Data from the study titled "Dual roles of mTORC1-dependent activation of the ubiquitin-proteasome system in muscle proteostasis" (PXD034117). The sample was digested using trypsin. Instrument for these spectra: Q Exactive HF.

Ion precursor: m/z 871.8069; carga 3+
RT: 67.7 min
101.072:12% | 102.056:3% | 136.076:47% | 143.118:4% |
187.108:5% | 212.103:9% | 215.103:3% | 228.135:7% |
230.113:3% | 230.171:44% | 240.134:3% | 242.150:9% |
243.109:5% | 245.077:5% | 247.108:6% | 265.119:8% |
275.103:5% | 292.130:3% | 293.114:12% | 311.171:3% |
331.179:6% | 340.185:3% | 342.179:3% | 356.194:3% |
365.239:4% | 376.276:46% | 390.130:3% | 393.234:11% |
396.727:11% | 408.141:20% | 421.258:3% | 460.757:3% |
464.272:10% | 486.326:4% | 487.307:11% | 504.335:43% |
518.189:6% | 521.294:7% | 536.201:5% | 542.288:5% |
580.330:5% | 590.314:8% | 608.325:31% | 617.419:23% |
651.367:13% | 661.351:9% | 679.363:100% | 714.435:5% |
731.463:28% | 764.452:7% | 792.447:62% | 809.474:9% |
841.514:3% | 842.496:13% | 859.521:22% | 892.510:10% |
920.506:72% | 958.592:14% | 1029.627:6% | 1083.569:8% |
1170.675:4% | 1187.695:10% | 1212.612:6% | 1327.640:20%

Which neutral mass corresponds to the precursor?
2612.399 Da, calculated as (m/z − 1.00728) × 3.

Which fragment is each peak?
101.072 -> immonium Q, 102.056 -> immonium E, 136.076 -> immonium Y, 187.108 -> int DV-CO, 212.103 -> int GTA-H2O, 215.103 -> int DV, 228.135 -> int VQ, 230.113 -> int GTA, 230.171 -> intact tag, 242.150 -> int LQ, 243.109 -> int QN, 245.077 -> int ED, 265.119 -> int YE-CO, 275.103 -> int YE-H2O, 292.130 -> int QY, 293.114 -> int YE, 342.179 -> int VQN, 356.194 -> int QNL, 365.239 -> a1, 376.276 -> y1, 390.130 -> int YED-H2O, 393.234 -> b1, 408.141 -> int YED, 464.272 -> b2, 486.326 -> y2-H2O, 487.307 -> y2-NH3, 504.335 -> y2, 521.294 -> b3, 536.201 -> int QYED, 580.330 -> a4, 590.314 -> b4-H2O, 608.325 -> b4, 617.419 -> y3, 651.367 -> a5, 661.351 -> b5-H2O, 679.363 -> b5, 714.435 -> y4-NH3, 731.463 -> y4, 764.452 -> a6, 792.447 -> b6, 842.496 -> y5-NH3, 859.521 -> y5, 892.510 -> a7, 920.506 -> b7, 958.592 -> y6, 1029.627 -> y7, 1083.569 -> b8, 1170.675 -> y9-NH3, 1187.695 -> y9, 1212.612 -> b9, 1327.640 -> b10

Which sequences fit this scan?
(tmt)-YAGSALQYEDVGTAVQNLQK(tmt) (prob. 0.99)

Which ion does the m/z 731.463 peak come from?
You are looking at y4 at m/z 731.463, which corresponds to the last 4 residues (NLQK), charge 1+.

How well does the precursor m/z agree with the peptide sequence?
Since the calculated m/z is 871.8023, the error works out to +5.2 ppm.